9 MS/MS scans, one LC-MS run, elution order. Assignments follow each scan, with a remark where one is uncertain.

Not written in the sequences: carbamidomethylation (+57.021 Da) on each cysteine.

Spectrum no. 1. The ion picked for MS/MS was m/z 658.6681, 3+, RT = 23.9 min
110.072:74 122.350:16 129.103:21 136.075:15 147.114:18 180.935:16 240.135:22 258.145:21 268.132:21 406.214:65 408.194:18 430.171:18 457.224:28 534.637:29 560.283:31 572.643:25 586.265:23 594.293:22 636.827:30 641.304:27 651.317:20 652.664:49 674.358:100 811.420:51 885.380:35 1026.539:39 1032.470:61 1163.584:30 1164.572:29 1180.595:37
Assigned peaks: y7 = 674.358, y8 +H = 811.420, y8^2+ = 406.214, y16^3+ = 572.643, b8^2+ = 457.224, b10 +LH = 1163.584, parent-18^3+ = 652.664, immonium H = 110.072
Candidate sequences: {"EEDRVVQGLHHGVSQAGR": "about even"}

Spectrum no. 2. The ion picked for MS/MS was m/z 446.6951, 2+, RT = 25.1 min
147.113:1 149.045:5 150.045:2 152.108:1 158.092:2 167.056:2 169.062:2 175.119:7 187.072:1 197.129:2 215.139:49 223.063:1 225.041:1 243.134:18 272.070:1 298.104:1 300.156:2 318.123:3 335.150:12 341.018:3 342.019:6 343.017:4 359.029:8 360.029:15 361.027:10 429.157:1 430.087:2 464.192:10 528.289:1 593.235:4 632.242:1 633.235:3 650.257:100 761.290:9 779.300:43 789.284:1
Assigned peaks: y1 +R = 175.119, y5 = 593.235, y7 +AD = 779.300, b3 +LAD = 300.156, y1-17 = 158.092, y7-18 = 761.290
Candidate sequences: {"LADDGMDR": "more likely than not"}

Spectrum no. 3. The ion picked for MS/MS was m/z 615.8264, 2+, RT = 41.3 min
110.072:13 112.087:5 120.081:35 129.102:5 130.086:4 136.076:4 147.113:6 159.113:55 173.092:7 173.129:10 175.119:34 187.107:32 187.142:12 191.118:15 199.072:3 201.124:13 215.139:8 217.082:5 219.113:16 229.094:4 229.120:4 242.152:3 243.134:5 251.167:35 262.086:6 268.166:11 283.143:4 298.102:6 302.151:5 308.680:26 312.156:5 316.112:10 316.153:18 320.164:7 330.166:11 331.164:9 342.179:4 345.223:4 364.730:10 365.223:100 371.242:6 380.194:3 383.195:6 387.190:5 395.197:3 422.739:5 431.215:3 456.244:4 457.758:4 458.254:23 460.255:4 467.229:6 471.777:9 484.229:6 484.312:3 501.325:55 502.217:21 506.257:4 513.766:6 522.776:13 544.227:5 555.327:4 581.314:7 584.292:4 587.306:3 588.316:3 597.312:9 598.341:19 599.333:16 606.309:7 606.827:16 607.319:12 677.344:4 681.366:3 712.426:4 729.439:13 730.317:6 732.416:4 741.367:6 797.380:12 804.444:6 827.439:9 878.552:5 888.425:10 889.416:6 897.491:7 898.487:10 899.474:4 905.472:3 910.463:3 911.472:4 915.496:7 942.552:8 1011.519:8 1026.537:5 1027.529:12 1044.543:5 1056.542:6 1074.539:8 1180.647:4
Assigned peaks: y1 +R = 175.119, y3 +LG = 345.223, y4 +R = 501.325, y5^2+ +D = 308.680, y8 +VEA = 915.496, y8^2+ = 458.254, b2 +EV = 229.120, b3 +S = 316.153, b7 = 730.317, b10 +RLG = 1056.542, y5-18 = 598.341, y5-17 = 599.333, y8-18 = 897.491, y8-17 = 898.487, a2 = 201.124, parent-18^2+ = 606.827, parent-17^2+ = 607.319, int. EAD-18 = 298.102, int. EAD = 316.112, int. SVEA = 387.190, immonium R-17 = 112.087
Candidate sequences: {"EVSVEADRLGR": "more likely than not", "EVSVEDARLGR": "less likely"}

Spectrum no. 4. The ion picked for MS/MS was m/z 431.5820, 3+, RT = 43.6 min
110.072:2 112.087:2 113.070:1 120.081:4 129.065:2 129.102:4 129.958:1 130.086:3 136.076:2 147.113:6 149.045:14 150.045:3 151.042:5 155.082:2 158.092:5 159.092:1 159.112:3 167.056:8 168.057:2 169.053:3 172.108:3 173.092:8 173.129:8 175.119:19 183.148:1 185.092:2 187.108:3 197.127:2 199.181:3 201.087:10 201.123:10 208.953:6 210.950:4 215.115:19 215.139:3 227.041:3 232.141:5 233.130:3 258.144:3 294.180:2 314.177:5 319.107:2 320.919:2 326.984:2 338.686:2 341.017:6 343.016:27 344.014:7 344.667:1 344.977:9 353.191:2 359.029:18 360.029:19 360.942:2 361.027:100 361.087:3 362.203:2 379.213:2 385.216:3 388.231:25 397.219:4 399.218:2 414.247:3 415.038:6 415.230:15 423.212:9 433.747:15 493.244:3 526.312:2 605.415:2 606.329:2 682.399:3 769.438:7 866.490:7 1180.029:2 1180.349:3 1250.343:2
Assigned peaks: y1 +R = 175.119, y4 +THL = 526.312, y6 +GV = 682.399, y7 +S = 769.438, y7^2+ = 385.216, y8 +P = 866.490, y8^2+ = 433.747, b2 +AE = 201.087, b3 +L = 314.177, y1-17 = 158.092, a2 = 173.092, immonium H = 110.072, immonium R-17 = 112.087
Candidate sequences: {"AELLPSGVTHLR": "almost certain"}

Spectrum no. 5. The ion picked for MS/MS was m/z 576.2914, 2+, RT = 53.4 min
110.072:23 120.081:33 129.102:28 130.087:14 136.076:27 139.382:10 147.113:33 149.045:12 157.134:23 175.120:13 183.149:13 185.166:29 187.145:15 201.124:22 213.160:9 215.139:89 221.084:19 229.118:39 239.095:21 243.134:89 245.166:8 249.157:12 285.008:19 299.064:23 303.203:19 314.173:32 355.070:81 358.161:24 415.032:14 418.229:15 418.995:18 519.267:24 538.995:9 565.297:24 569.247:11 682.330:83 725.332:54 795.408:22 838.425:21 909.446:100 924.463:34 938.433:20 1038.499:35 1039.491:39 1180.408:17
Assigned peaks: y1 +K = 147.113, y3 +GV = 303.203, y4 +D = 418.229, y5 +F = 565.297, y6 +C = 725.332, y7 +L = 838.425, y8 +A = 909.446, y9 +E = 1038.499, b2 +LE = 243.134, b3 +A = 314.173, y1-18 = 129.102, y1-17 = 130.087, a2 = 215.139, immonium F = 120.081
Candidate sequences: {"LEALCFDGVK": "almost certain"}
Probably mixed in: LDELYGTWR (2+), giving y1 = 175.120, b2 = 229.118, b3 = 358.161, y4 = 519.267, y5 = 682.330, y7 = 924.463, y8 = 1039.491

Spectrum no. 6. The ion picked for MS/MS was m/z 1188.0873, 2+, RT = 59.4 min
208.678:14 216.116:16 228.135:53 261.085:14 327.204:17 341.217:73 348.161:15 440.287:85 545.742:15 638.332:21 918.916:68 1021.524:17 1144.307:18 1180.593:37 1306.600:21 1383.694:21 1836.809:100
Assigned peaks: y6 = 638.332, y18 = 1836.809, y18^2+ = 918.916, b2 +VQ = 228.135, b3 +L = 341.217, b4 +V = 440.287
Candidate sequences: {"VQLVVPGSCEGPQEASVGTGTFR": "about even"}

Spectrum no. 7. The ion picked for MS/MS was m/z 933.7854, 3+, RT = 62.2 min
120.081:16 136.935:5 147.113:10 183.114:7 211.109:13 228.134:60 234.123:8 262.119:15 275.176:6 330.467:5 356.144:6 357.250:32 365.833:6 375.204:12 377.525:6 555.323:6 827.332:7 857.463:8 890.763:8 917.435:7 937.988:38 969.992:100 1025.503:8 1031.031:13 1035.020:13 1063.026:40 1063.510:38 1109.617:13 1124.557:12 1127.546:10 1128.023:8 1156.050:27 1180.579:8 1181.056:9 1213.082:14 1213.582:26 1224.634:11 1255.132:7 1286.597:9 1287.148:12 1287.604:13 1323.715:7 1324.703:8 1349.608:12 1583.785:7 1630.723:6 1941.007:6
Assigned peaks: y1 +K = 147.113, y3 +PL = 357.250, y9 = 1109.617, y9^2+ = 555.323, y10 +D = 1224.634, y11 +V = 1323.715, y16^2+ = 969.992, y18^2+ +GE = 1063.026, y19^2+ +E = 1127.546, y20^2+ +G = 1156.050, y21^2+ +N = 1213.082, y22^2+ +F = 1286.597, b2 +LN = 228.134, b3 +F = 375.204, y16-64^2+ = 937.988, y17-18^2+ = 1025.503, y18-64^2+ = 1031.031, b2-17 = 211.109, int. NF-28 = 234.123, int. NF = 262.119, int. EPE = 356.144, immonium F = 120.081, y21^2+ 13C = 1213.582
Candidate sequences: {"LNFNGEGEPEELM[Oxidation]VDNWRPAQPLK": "highly likely"}

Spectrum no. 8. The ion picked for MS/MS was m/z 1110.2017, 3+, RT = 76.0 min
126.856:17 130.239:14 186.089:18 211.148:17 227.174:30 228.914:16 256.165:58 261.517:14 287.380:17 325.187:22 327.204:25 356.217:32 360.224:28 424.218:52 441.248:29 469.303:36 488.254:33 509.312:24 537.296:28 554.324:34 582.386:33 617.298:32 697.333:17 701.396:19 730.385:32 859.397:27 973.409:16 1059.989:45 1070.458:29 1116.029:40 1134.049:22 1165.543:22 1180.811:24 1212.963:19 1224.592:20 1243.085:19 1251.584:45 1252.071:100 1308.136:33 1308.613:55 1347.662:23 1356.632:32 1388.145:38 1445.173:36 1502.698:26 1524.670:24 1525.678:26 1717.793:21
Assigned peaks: y4 = 488.254, y5 +E = 617.298, y6 +L = 730.385, y15^2+ = 859.397, y20^2+ = 1116.029, y21^2+ +V = 1165.543, y23^2+ +GD = 1251.584, y24^2+ +I = 1308.136, y25^2+ +C = 1388.145, b3 +AAL = 256.165, b4 +A = 327.204, b5 +N = 441.248, b6 +L = 554.324, b26^2+ = 1356.632, y23-17^2+ = 1243.085, b5-17 = 424.218, b6-17 = 537.296, b7-17 = 697.333, b26-18^2+ = 1347.662, int. AN = 186.089
Candidate sequences: {"AALANLCIGDVITAIDGENTSNM[Oxidation]THLEAQNR": "highly likely"}

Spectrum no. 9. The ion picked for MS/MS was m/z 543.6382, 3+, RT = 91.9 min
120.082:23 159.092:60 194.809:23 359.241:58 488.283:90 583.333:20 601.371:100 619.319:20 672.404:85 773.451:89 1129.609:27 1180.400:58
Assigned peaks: y3 +LAR = 359.241, y4 +E = 488.283, y5 +I = 601.371, y6 +A = 672.404, y7 +T = 773.451, immonium W = 159.092
Candidate sequences: {"ADIWSLGITAIELAR": "highly likely"}

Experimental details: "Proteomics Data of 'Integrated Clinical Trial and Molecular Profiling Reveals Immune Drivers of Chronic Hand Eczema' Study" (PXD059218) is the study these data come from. Material from Homo sapiens was analysed. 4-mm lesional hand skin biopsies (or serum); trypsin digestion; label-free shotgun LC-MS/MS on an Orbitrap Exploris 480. The sample: material: skin. Protein digestion was performed with trypsin. Instrument: Orbitrap Exploris 480, HCD.